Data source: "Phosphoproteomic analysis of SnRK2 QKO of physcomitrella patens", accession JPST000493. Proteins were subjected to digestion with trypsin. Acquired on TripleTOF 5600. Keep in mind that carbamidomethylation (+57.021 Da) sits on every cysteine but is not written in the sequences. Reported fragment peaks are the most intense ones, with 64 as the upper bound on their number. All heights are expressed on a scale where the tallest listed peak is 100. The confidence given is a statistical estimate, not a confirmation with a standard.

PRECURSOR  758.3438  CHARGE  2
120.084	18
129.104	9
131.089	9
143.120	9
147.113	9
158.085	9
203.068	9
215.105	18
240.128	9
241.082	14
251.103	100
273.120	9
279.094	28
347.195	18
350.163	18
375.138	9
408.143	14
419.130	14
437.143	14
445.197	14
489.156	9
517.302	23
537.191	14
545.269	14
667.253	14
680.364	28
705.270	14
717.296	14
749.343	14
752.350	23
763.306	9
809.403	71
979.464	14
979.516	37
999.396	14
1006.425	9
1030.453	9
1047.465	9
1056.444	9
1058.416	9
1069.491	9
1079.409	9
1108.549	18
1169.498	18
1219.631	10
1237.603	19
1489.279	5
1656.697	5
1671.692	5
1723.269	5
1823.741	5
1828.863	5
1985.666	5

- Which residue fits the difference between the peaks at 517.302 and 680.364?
  The residue matching the gap of 163.062 is tyrosine (Y), residue mass 163.063.

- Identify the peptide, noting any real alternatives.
  DYEEGLEYGIAEK
Confidence in the match: confident, 99%
Alternatives: none

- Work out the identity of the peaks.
  y_1-H2O 129.104, y_1 147.113, a_2 251.103, b_2 279.094, y_3 347.195, b_3 408.143, y_5 517.302, b_4 537.191, y_6 680.364, parent-H2O++ 749.343, y_7 809.403, y_9 979.516, b_8 999.396, y_10 1108.549, b_10 1169.498, y_11 1237.603

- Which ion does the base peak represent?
  The m/z 251.103 peak is a_2, meaning the first 2 residues (DY), charge 1+, minus CO.

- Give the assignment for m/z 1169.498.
  m/z 1169.498 is b_10: the first 10 residues (DYEEGLEYGI), charge 1+.

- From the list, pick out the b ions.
  b2, b3, b4, b8 and b10.